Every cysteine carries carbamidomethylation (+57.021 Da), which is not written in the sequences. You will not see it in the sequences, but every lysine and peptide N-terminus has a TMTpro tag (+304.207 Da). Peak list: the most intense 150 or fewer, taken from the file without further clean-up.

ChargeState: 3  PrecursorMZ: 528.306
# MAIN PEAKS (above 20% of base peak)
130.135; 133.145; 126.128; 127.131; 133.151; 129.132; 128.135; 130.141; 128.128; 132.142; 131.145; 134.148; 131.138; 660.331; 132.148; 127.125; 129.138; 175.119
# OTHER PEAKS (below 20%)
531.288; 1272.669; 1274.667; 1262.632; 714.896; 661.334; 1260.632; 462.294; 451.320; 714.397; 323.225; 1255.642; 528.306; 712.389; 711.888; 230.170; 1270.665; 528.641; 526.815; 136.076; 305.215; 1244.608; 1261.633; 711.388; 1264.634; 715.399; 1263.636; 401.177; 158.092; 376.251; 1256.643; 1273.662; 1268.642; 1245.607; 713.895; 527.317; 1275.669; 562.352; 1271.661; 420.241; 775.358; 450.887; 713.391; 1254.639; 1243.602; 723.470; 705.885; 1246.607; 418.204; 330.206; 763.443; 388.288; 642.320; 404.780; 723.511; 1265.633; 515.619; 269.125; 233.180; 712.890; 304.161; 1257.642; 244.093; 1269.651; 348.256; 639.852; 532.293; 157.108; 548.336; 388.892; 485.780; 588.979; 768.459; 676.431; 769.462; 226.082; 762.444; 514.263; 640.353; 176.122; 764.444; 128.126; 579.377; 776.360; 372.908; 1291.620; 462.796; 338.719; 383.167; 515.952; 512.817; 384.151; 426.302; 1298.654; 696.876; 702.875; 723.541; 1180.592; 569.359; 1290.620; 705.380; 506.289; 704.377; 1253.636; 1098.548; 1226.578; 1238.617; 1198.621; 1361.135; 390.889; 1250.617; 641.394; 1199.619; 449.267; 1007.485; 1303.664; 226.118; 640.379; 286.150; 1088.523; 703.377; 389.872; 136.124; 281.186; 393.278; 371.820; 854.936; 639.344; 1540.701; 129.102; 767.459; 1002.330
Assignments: 126.128 [reporter ion]; 127.125 [reporter ion]; 127.131 [reporter ion]; 128.126 [reporter ion]; 128.128 [reporter ion]; 128.135 [reporter ion]; 129.132 [reporter ion]; 129.138 [reporter ion]; 130.135 [reporter ion]; 130.141 [reporter ion]; 131.138 [reporter ion]; 131.145 [reporter ion]; 132.142 [reporter ion]; 132.148 [reporter ion]; 133.145 [reporter ion]; 133.151 [reporter ion]; 134.148 [reporter ion]; 157.108 [y1-18]; 158.092 [y1-17]; 175.119 [y1]; 176.122 [y1 isotope]; 286.150 [y2-18]; 304.161 [y2]; 305.215 [cleaved tag]; 348.256 [a1]; 376.251 [b1]; 401.177 [y3-17]; 404.780 [b2^2+]; 418.204 [y3]; 462.294 [b3^2+]; 462.796 [b3^2+ isotope]; 514.263 [y4-17]; 528.306 [precursor^3+]; 528.641 [precursor^3+ isotope]; 531.288 [y4]; 532.293 [y4 isotope]; 640.379 [b6^2+]; 642.320 [y5-18]; 660.331 [y5]; 661.334 [y5 isotope]; 775.358 [y6]; 776.360 [y6 isotope]
Matches:
1. AKDELNER - 99%
Mods: only the fixed ones
Intensity explained: 73%
Bonds covered: 7 of 7
Precursor neutral mass: 1581.896 Da

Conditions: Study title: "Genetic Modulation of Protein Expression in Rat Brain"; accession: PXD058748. Organism: Rattus norvegicus. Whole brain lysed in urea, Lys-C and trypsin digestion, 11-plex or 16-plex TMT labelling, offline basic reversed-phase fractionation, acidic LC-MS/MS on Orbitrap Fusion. Experimental condition: material: whole brain. Proteins were proteolysed with trypsin. Fragmentation: HCD; instrument: Orbitrap Fusion.